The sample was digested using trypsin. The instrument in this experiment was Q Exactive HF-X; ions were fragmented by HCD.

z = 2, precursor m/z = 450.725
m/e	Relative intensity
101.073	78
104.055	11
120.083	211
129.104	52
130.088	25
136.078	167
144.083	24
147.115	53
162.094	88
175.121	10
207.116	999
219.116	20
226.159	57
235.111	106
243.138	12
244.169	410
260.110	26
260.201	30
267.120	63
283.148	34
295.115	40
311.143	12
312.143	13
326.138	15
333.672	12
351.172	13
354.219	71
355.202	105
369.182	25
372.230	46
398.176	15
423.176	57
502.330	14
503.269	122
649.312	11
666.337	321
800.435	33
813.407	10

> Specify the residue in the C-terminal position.
Residue: lysine (K).

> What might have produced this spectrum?
SFYMQPK
Posterior probability: 0.99
Other candidates: none in contention

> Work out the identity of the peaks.
207.116  a2
244.169  y2
666.337  y5
120.083  imm(F)
136.078  imm(Y)
503.269  y4
235.111  b2
355.202  y3-17
101.073  imm(Q)
354.219  y3-18
267.120  internal-YM-28
423.176  internal-YMQ
226.159  y2-18
147.115  y1
129.104  y1-18
372.230  y3
295.115  internal-YM
283.148  internal-FY-28
260.110  internal-MQ
130.088  y1-17
398.176  b3
333.672  y5^2+
311.143  internal-FY
104.055  imm(M)
649.312  y5-17
813.407  y6

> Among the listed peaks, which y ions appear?
y1, y2, y3, y4, y5 and y6.

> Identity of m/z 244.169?
The signal at m/z 244.169 corresponds to y2, namely the last 2 residues (PK), charge 1+.

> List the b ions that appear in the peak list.
b2 and b3.